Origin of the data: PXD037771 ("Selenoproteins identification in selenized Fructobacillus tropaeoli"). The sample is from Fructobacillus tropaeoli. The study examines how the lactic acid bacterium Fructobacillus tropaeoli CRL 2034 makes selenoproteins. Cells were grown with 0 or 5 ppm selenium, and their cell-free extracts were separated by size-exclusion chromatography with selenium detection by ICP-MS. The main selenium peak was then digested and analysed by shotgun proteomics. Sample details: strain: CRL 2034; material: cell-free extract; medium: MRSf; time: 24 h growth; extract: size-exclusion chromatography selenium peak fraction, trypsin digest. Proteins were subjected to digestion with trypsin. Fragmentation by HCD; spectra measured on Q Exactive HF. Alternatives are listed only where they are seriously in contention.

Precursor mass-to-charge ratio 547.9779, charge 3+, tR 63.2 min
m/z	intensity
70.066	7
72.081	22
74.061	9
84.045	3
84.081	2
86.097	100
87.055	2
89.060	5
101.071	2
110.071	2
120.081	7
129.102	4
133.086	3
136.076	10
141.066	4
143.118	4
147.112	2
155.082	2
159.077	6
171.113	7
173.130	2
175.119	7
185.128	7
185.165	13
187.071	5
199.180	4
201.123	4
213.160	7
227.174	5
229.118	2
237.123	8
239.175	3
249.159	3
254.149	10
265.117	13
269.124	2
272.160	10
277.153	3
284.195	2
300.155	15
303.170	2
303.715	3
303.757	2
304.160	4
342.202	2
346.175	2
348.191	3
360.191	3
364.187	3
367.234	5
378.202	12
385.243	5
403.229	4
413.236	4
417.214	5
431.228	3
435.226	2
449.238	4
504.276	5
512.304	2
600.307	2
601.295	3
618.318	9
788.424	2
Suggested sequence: ADLIVIGATGLNTVER
Reliability: 99%
Competing matches: none
Modified residues: none
Elemental formula: C71H124N20O24
Theoretical neutral mass: 1640.9097 Da
Mass error: +1.3 ppm
Share of listed intensity explained: 64%
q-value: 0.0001
Protein: Universal stress protein UspA (FTRO_0040140, A0A3F3HEM5)
Precursor neutral mass: 1640.912 Da
Order not fixed by the main ion series: A1-D2, I6-T9, G10-L11
Matched peaks: 175.119 (y1+), 304.160 (y2+), 403.229 (y3+), 504.276 (y4+), 618.318 (y5+), 788.424 (y7+), 187.071 (b2+), 300.155 (b3+), 413.236 (b4+), 512.304 (b5+), 600.307 (y5-H2O+), 601.295 (y5-NH3+), 159.077 (a2+), 272.160 (a3+), 385.243 (a4+), 143.118 (int. IG-CO), 171.113 (int. IG), 173.130 (int. TV-CO), 185.165 (int. IV-CO), 199.180 (int. LI-CO), 201.123 (int. TV), 213.160 (int. IV), 227.174 (int. LI), 229.118 (int. DL), 342.202 (int. DLI), 72.081 (immonium V), 74.061 (immonium T), 84.045 (immonium E-H2O), 86.097 (immonium L/I), 87.055 (immonium N)